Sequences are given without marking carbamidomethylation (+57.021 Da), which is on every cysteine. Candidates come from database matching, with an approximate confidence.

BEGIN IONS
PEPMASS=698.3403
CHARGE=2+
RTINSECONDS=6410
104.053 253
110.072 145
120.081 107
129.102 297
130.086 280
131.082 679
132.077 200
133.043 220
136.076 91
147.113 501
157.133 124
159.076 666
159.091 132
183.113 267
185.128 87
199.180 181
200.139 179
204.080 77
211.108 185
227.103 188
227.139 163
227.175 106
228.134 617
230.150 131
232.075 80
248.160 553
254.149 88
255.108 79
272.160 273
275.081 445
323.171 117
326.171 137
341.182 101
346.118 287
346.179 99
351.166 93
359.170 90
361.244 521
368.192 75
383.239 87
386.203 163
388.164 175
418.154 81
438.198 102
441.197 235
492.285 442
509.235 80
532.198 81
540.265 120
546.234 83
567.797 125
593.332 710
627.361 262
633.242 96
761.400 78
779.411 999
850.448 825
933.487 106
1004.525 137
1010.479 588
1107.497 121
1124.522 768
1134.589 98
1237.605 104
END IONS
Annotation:
mz,ion
779.411,y6
850.448,y7
1124.522,y9
593.332,y5
131.082,a2
159.076,b2
228.134,internal IN
1010.479,y8
248.160,y2
361.244,y3
147.113,y1
275.081,internal NC
492.285,y4
129.102,y1-H2O
346.118,internal NCA
130.086,y1-NH3
272.160,b3
104.053,immonium M
133.043,immonium C(cam)
200.139,internal IN-CO
388.164,internal INC
386.203,b4
159.091,immonium W
230.150,y2-H2O
157.133,internal AI-CO
1107.497,y9-NH3
1237.605,y10
346.179,internal TML
359.170,internal AWT
254.149,b3-H2O
185.128,internal AI
546.234,b5
532.198,internal NCAW
418.154,internal CAW
232.075,internal CA
761.400,y6-H2O
204.080,internal CA-CO
368.192,b4-H2O
Best match: SAINCAWTMLTK (99%)
Mods: only the fixed ones
Chemical formula: C60H98N16O18S2
Mass error: -1.9 ppm
Cleavages seen: 10 of 11
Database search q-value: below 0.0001
Source protein: Dicarboxylate carrier UCP2 (ucp1, A0A8C4F8S6)
Location: 249-260
Taxon: Dicentrarchus labrax
Neutral mass: 1394.666 Da
Residues the ladder does not order: S1-A2

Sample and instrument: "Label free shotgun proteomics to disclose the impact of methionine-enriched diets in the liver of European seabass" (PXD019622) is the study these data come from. Organism(s): Dicentrarchus labrax. Conditions of this sample: material: liver; time: 85 days of feeding. Cleaved with trypsin. The instrument used was Q Exactive.